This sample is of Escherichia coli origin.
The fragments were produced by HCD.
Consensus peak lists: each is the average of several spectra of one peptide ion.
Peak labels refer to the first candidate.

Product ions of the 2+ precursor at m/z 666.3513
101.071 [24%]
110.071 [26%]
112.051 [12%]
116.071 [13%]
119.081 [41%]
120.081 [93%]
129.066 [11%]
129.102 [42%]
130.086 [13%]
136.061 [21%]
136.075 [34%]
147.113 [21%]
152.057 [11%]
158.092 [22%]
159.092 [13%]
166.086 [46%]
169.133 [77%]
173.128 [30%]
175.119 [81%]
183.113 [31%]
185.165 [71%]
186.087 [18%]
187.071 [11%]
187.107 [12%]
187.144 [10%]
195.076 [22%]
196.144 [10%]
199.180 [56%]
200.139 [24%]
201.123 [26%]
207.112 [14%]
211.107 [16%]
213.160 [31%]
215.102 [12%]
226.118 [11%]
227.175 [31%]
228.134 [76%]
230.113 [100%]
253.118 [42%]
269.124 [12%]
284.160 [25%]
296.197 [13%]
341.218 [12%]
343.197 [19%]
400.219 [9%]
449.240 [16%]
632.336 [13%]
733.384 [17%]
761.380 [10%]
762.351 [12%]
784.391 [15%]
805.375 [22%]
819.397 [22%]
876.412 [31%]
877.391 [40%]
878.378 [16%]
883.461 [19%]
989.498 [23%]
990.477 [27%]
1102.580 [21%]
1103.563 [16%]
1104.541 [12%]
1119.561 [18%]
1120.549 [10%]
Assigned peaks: 101.071 [imm. Q], 120.081 [imm. F], 166.086 [y1], 226.118 [b2-H2O], 253.118 [y2], 400.219 [b4], 449.240 [y4], 733.384 [y7], 784.391 [b8], 883.461 [b9]
Putative peptide: KN(deam)GVAQANVPVSF - 95%
Mods: deamidation on N2; Formula: C59H94N16O19; Monoisotopic mass: 1330.6881 Da; Matched intensity: 17%